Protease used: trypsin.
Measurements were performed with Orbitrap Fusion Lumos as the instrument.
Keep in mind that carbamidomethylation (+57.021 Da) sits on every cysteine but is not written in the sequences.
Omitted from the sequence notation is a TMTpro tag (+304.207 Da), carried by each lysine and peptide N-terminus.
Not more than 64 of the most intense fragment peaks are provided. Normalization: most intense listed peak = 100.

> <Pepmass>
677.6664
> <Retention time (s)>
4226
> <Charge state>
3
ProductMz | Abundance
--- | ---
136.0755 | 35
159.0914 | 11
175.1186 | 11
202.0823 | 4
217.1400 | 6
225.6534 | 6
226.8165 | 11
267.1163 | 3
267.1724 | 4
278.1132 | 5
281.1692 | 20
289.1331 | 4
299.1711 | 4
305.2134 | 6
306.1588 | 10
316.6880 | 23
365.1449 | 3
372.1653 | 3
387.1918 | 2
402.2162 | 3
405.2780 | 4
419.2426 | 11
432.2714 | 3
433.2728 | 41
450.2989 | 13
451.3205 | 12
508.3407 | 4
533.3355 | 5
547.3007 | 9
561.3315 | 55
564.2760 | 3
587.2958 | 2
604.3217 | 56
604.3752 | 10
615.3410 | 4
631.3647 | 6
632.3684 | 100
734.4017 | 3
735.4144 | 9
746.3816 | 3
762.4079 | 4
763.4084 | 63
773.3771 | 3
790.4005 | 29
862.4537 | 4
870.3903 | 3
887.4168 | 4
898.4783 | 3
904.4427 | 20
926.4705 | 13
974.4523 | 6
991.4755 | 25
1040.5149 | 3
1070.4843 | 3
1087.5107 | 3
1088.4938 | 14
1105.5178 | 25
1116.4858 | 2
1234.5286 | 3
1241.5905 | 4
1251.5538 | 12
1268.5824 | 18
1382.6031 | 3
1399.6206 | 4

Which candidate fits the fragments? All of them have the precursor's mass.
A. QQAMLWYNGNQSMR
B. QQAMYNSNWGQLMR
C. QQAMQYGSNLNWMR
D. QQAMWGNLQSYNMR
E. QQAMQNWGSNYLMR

B, QQAMYNSNWGQLMR. In terms of matched b and y ions, the counts are 8 for A, 18 for B, 8 for C, 8 for D and 9 for E.

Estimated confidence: 99%
Identified fragments: 175.12: y1 +R, 306.16: y2 +M, 419.24: y3 +L, 547.30: y4 +Q, 604.32: y5 +G, 790.40: y6 +W, 904.44: y7 +N, 991.48: y8 +S, 1105.52: y9 +N, 1268.58: y10 +Y, 1399.62: y11 +M, 433.27: b1 +Q, 561.33: b2 +Q, 632.37: b3 +A, 763.41: b4 +M, 926.47: b5 +Y, 1040.51: b6 +N, 1241.59: b8 +SN, 289.13: y2-NH3, 402.22: y3-NH3, 587.30: y5-NH3, 773.38: y6-NH3, 387.19: y6-NH3(2+), 887.42: y7-NH3, 974.45: y8-NH3, 1087.51: y9-H2O, 1088.49: y9-NH3, 1251.55: y10-NH3, 1382.60: y11-NH3, 615.34: b3-NH3, 746.38: b4-NH3, 405.28: a1, 533.34: a2, 604.38: a3, 735.41: a4, 898.48: a5, 202.08: int. NS, 278.11: int. YN, 299.17: int. GQL, 365.14: int. YNS, 372.17: int. WGQ, 136.08: imm Y, 159.09: imm W, 305.21: cleaved tag